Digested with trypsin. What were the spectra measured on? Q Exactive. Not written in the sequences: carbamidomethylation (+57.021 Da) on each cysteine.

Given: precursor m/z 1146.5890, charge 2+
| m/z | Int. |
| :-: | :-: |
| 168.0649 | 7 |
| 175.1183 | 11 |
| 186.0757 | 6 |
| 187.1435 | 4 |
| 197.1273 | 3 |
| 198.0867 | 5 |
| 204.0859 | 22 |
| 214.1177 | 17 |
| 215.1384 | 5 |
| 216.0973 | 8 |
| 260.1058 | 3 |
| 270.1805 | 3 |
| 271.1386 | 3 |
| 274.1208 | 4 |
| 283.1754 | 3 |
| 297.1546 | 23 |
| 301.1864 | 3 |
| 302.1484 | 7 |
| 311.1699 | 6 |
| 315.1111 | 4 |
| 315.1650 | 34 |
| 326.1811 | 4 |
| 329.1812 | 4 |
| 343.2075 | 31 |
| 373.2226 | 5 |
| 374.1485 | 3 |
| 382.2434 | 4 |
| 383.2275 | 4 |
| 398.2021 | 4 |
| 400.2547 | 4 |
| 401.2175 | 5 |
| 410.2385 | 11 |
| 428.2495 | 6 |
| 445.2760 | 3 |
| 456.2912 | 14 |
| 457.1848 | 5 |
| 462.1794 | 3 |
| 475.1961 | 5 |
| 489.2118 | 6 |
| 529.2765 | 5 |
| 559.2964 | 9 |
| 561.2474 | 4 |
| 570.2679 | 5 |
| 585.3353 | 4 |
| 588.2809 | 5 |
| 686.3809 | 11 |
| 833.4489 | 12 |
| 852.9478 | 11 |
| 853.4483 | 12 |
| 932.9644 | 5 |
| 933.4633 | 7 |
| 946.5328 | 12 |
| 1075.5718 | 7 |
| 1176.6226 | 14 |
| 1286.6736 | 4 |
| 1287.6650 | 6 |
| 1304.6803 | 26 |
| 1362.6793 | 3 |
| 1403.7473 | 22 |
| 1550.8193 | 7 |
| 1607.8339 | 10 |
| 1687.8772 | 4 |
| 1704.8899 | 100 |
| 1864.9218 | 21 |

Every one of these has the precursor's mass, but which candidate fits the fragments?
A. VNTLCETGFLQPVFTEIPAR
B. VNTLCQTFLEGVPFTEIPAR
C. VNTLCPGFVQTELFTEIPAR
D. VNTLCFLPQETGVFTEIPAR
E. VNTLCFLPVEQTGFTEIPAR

VNTLCPGFVQTELFTEIPAR, candidate C.

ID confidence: 99%
Fragment assignments: y1 = 175.1183, internal-TL-CO = 187.1435, internal-TL-H2O = 197.1273, internal-NT-H2O = 198.0867, b2 = 214.1177, internal-TL = 215.1384, internal-NT = 216.0973, internal-LC = 274.1208, b3-H2O = 297.1546, internal-PGF = 302.1484, internal-NTL-H2O = 311.1699, internal-CPG = 315.1111, b3 = 315.1650, y3-NH3 = 326.1811, internal-NTL = 329.1812, y3 = 343.2075, a4 = 400.2547, internal-PGFV = 401.2175, b4-H2O = 410.2385, b4 = 428.2495, y4 = 456.2912, internal-CPGF = 462.1794, internal-NTLC = 489.2118, internal-PGFVQ = 529.2765, b5-H2O = 570.2679, y5 = 585.3353, b5 = 588.2809, y6 = 686.3809, y7 = 833.4489, y15^2+ = 852.9478, y15^2+ isotope = 853.4483, y16^2+ = 932.9644, y16^2+ isotope = 933.4633, y8 = 946.5328, y9 = 1075.5718, y10 = 1176.6226, y11-H2O = 1286.6736, y11-NH3 = 1287.6650, y11 = 1304.6803, y12 = 1403.7473, y13 = 1550.8193, y14 = 1607.8339, y15-NH3 = 1687.8772, y15 = 1704.8899, y16 = 1864.9218